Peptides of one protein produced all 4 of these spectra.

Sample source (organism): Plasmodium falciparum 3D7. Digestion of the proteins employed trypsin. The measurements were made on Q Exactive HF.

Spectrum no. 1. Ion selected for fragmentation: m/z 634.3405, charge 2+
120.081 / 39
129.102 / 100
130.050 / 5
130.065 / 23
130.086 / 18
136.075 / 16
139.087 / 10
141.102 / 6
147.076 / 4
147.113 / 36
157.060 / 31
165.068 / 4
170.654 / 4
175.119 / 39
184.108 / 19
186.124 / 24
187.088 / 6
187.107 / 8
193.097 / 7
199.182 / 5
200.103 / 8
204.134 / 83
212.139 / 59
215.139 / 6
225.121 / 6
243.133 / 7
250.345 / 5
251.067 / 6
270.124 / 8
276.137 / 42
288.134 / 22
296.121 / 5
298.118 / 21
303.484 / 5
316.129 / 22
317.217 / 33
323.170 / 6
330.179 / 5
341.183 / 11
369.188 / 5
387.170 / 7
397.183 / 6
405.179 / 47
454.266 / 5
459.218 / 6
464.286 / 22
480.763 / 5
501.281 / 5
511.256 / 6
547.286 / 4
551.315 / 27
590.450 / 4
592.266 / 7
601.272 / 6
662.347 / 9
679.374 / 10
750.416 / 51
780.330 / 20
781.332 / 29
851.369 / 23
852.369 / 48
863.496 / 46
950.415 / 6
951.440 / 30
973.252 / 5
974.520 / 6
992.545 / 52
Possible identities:
* M[+15.9949]KEIAQSFLGK - 0.99
Peak assignments: y1-18 (129.102), y2 (204.134), b2-64 (212.139), y9 (992.545), y7 (750.416), b3 (405.179), y8 (863.496), b2 (276.137), F immonium (120.081), y1 (147.113), y3 (317.217), y5 (551.315), y2-18 (186.124), y4 (464.286), y1-17 (130.086), b3-64 (341.183), y6 (679.374), y6-17 (662.347), int(AQ) (200.103), y2-17 (187.107), b3-18 (387.170), int(EI) (243.133), int(EI-18) (225.121), y9-18 (974.520), int(EI-28) (215.139), b4-64 (454.266)

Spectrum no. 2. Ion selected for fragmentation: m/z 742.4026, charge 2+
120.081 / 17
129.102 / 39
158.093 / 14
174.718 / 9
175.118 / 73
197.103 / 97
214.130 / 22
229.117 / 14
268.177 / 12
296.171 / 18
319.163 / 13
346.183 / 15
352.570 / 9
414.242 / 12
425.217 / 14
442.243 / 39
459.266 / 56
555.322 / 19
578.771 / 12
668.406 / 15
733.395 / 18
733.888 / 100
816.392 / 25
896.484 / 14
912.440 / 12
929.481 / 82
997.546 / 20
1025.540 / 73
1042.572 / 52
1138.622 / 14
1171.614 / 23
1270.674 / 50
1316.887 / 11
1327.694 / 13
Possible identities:
* GRVEILNNELGNR - 0.99
Peak assignments: p-17^2+ (733.888), b2-17 (197.103), y8 (929.481), y1 (175.118), b9 (1025.540), y4 (459.266), y9 (1042.572), y11 (1270.674), b4 (442.243), y7 (816.392), y10 (1171.614), b2 (214.130), a9 (997.546), b5 (555.322), b3-17 (296.171), p-18^2+ (733.395), b6 (668.406), y3 (346.183), int(VE) (229.117), y1-17 (158.093), b4-17 (425.217), b8 (896.484), b10 (1138.622), y8-17 (912.440)

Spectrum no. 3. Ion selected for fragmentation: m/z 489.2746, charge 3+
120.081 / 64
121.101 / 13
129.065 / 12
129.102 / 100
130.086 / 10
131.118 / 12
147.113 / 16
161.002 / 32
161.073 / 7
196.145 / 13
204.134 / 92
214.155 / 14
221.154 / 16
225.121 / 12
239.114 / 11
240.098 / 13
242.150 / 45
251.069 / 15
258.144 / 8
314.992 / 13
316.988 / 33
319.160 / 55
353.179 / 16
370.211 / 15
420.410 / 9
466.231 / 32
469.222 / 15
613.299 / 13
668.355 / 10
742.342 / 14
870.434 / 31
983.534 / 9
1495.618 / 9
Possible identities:
* IQQIIKEFFN[+0.9840]GK - 0.99
Peak assignments: y1-18 (129.102), y2 (204.134), F immonium (120.081), y3 (319.160), b2 (242.150), y4 (466.231), y7 (870.434), y1 (147.113), b3-17 (353.179), b3 (370.211), a2 (214.155), y6 (742.342), y5 (613.299), b2-17 (225.121), y1-17 (130.086), y11-17^2+ (668.355), int(KE) (258.144)

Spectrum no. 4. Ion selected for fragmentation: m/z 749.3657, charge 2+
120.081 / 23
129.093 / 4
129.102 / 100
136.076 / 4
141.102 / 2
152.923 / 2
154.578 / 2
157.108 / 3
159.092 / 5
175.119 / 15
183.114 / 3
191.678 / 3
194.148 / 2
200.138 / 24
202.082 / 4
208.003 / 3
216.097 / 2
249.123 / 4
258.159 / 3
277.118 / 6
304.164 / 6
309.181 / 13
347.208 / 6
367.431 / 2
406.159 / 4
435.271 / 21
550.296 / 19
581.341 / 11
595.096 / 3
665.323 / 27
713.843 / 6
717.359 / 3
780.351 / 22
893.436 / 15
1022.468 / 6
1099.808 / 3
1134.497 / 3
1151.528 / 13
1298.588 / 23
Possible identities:
* AKFEELN[+0.9840]DDLFR - 0.99
Peak assignments: y5 (665.323), b2 (200.138), y10 (1298.588), F immonium (120.081), y6 (780.351), y3 (435.271), y4 (550.296), y7 (893.436), y1 (175.119), y9 (1151.528), y8 (1022.468), y11^2+ (713.843), int(FE) (277.118), b3 (347.208), int(FEE) (406.159), int(FE-28) (249.123), y9-17 (1134.497), b2-17 (183.114), y1-18 (157.108)

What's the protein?
Endoplasmic reticulum chaperone BIP (PF3D7_0917900, Q8I2X4).

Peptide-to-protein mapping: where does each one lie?
GRVEILNNELGNR (48-60), MKEIAQSFLGK (151-161), AKFEELNDDLFR (322-333), IQQIIKEFFNGK (368-379).

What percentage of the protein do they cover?
That is 48 of 652 residues, so 7%.